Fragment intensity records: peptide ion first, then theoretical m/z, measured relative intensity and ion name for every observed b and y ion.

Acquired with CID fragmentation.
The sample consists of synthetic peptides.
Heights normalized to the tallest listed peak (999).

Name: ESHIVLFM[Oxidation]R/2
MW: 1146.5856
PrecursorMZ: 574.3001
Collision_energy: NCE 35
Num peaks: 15
322.154 30 y2
354.141 110 b3
413.727 20 b7++
466.263 589 y7++
467.225 170 b4
469.223 150 y3
487.244 20 b8++
509.779 120 y8++
566.293 999 b5
582.307 210 y4
679.377 60 b6
681.375 519 y5
794.459 260 y6
826.446 20 b7
931.518 10 y7

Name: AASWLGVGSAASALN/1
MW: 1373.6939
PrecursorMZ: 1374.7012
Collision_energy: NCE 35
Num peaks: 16
633.320 56 y7
685.367 56 b7
690.342 180 y8
742.388 45 b8
789.410 101 y9
829.420 112 b9
846.432 427 y10
900.457 191 b10
959.516 236 y11
971.495 382 b11
1058.526 180 b12
1129.564 471 b13
1145.595 258 y12
1232.627 168 y13
1242.648 999 b14
1303.664 34 y14

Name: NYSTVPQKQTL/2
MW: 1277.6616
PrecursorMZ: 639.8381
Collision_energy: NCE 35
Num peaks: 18
233.150 70 y2
278.114 80 b2
361.208 10 y3
365.146 20 b3
466.193 20 b4
489.303 50 y4
501.285 10 y9++
523.767 40 b9++
565.262 569 b5
574.291 470 b10++
582.817 70 y10++
714.414 999 y6
790.373 20 b7
813.483 60 y7
914.531 50 y8
918.468 30 b8
1001.563 100 y9
1046.526 150 b9

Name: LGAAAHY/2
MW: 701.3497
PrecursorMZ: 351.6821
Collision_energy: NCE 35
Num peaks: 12
171.113 549 b2
182.081 80 y1
242.150 170 b3
261.145 40 b6++
266.629 70 y5++
313.187 90 b4
319.140 40 y2
390.177 210 y3
461.214 370 y4
521.283 100 b6
532.251 999 y5
589.273 869 y6

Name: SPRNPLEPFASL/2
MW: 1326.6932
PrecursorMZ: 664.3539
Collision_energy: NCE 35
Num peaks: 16
219.134 20 y2
290.171 20 y3
341.193 20 b3
437.239 10 y4
455.236 40 b4
519.772 50 b9++
534.292 849 y5
552.289 20 b5
555.291 480 b10++
598.807 629 b11++
620.838 20 y11++
794.416 999 b7
873.472 40 y8
987.515 20 y9
1038.537 50 b9
1109.574 80 b10

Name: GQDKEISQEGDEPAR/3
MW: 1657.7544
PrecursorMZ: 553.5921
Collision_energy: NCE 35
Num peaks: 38
175.119 40 y1
186.087 50 b2
215.108 30 b4++
236.629 20 y4++
246.156 40 y2
279.630 20 b5++
294.143 20 y5++
301.114 20 b3
322.654 30 y6++
336.172 20 b6++
343.209 450 y3
379.688 60 b7++
387.175 150 y7++
429.209 80 b4
443.717 200 b8++
451.204 230 y8++
472.251 260 y4
494.720 460 y9++
508.238 589 b9++
536.749 559 b10++
558.252 20 b5
587.278 340 y5
594.262 240 b11++
615.784 60 y11++
644.300 999 y6
658.784 360 b12++
671.336 420 b6
679.831 90 y12++
707.310 80 b13++
737.344 509 y13++
742.829 60 b14++
758.368 270 b7
773.342 500 y7
801.374 10 y14++
886.427 140 b8
901.401 20 y8
1015.469 20 b9
1316.560 10 b12

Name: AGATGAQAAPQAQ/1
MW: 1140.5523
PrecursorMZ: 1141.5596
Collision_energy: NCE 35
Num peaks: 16
358.172 24 b5
429.209 24 b6
443.225 241 y4
514.262 72 y5
557.268 72 b7
585.299 24 y6
628.305 132 b8
699.342 999 b9
713.358 72 y7
784.395 24 y8
796.395 48 b10
841.416 24 y9
924.453 193 b11
942.464 72 y10
995.490 493 b12
1013.501 72 y11